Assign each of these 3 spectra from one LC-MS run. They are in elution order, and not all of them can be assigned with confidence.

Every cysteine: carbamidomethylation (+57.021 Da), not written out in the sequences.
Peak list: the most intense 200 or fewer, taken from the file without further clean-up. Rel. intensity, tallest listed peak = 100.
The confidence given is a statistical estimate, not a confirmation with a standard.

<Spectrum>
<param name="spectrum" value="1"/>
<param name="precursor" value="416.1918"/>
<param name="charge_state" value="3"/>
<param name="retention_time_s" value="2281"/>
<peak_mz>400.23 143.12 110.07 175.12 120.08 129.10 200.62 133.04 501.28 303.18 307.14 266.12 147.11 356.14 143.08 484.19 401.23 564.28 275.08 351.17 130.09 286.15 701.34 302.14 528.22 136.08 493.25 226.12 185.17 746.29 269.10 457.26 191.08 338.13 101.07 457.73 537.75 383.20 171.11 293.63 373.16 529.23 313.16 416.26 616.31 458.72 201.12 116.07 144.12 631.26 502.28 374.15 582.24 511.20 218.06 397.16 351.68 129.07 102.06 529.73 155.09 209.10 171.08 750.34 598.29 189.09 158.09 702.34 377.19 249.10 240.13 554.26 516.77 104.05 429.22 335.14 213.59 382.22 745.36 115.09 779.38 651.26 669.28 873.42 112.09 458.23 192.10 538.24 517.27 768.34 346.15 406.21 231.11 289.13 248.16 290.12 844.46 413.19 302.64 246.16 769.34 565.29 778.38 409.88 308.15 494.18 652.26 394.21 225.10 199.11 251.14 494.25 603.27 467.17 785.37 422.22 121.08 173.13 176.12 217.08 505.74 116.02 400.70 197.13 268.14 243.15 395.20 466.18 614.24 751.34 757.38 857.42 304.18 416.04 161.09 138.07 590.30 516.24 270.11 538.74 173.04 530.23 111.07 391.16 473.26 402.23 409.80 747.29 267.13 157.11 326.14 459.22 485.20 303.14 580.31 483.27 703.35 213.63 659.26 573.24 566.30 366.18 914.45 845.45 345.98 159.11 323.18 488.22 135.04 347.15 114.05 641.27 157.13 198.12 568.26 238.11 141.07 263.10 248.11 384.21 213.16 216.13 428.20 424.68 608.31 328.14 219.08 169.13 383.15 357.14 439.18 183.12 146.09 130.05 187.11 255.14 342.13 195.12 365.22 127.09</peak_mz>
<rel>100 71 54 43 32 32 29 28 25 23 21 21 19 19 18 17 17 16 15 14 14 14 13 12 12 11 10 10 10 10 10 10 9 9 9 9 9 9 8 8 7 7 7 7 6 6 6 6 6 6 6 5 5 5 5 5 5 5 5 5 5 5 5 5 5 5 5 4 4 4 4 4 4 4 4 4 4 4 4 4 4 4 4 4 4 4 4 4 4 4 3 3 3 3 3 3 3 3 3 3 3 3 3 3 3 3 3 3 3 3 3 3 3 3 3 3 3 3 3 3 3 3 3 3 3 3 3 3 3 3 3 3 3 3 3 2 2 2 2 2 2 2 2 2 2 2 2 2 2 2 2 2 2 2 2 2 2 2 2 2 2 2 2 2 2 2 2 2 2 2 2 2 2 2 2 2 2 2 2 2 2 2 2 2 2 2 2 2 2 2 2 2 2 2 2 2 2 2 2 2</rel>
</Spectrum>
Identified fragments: no ion series assigned
What it could be: no confident match

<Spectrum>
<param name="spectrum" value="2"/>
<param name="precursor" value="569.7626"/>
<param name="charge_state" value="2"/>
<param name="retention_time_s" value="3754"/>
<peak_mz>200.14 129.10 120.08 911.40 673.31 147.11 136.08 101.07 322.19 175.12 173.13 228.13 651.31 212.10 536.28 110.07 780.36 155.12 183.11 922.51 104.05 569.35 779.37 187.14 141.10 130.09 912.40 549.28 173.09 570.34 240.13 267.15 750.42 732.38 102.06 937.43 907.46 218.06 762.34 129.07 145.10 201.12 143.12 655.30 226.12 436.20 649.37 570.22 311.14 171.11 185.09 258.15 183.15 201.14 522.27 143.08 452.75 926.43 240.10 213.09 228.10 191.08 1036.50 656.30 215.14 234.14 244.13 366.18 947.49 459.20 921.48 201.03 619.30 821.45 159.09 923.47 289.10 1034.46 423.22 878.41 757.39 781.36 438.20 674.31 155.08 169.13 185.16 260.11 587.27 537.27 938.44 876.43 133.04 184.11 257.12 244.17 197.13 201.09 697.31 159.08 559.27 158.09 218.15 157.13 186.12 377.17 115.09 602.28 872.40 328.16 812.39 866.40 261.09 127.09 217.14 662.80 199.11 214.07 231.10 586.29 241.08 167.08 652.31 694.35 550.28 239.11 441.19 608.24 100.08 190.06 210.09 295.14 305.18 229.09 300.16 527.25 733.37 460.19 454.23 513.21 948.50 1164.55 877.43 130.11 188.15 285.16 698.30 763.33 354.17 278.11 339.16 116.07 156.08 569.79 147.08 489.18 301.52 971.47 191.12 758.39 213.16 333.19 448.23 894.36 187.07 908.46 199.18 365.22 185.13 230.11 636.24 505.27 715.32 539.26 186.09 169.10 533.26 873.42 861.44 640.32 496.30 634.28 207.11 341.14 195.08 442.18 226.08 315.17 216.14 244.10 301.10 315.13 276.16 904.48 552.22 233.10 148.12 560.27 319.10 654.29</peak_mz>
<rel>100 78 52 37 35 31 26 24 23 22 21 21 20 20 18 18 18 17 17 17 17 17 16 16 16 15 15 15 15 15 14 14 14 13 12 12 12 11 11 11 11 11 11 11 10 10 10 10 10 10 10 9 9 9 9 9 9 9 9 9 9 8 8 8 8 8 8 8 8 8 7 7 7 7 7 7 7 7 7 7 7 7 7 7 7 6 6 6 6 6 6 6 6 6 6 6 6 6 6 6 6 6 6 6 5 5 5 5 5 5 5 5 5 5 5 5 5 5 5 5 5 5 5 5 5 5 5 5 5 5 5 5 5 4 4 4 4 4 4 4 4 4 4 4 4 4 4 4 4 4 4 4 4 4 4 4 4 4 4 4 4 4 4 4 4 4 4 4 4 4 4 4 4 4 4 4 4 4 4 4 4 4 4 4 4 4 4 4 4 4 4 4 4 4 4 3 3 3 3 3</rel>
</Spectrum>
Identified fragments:
- 147.11: y(1)+
- 276.16: y(2)+
- 423.22: y(3)+
- 537.27: y(4)+
- 651.31: y(5)+
- 780.36: y(6)+
- 911.40: y(7)+
- 228.13: b(2)+
- 129.10: y(1)-H2O+
- 130.09: y(1)-NH3+
- 258.15: y(2)-H2O+
- 634.28: y(5)-NH3+
- 762.34: y(6)-H2O+
- 894.36: y(7)-NH3+
- 698.30: b(6)-H2O+
- 200.14: a(2)+
- 489.18: internal MENN
- 102.06: E immonium
- 104.05: M immonium
- 120.08: F immonium
- 130.11: y(1)-H2O+ isotope
- 148.12: y(1)+ isotope
- 652.31: y(5)+ isotope
- 781.36: y(6)+ isotope
- 912.40: y(7)+ isotope
What it could be:
  NIMENNFEK, probable
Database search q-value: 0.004

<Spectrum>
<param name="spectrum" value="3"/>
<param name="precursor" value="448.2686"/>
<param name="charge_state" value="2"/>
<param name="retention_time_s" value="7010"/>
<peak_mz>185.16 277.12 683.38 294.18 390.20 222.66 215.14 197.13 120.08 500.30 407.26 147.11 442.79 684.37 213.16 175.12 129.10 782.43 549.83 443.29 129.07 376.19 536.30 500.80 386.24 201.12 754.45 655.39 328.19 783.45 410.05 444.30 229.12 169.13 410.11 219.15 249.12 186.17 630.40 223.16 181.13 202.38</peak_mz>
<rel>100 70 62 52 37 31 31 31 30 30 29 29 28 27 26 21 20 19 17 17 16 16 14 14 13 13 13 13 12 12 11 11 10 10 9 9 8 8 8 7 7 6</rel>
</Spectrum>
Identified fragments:
- 147.11: y(1)+
- 294.18: y(2)+
- 407.26: y(3)+
- 536.30: y(4)+
- 683.38: y(5)+
- 213.16: b(2)+
- 129.10: y(1)-H2O+
- 185.16: a(2)+
- 249.12: internal FE-CO
- 277.12: internal FE
- 376.19: internal VFE
- 390.20: internal FEL
- 120.08: F immonium
- 186.17: a(2)+ isotope
- 684.37: y(5)+ isotope
What it could be:
  IVFELFK, probable
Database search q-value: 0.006

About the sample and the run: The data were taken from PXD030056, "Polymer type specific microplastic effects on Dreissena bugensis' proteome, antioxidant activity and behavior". This sample is of Dreissena rostriformis bugensis origin. Recorded for this sample: material: digestive gland. Cleaved with trypsin. Source instrument: Q Exactive HF-X.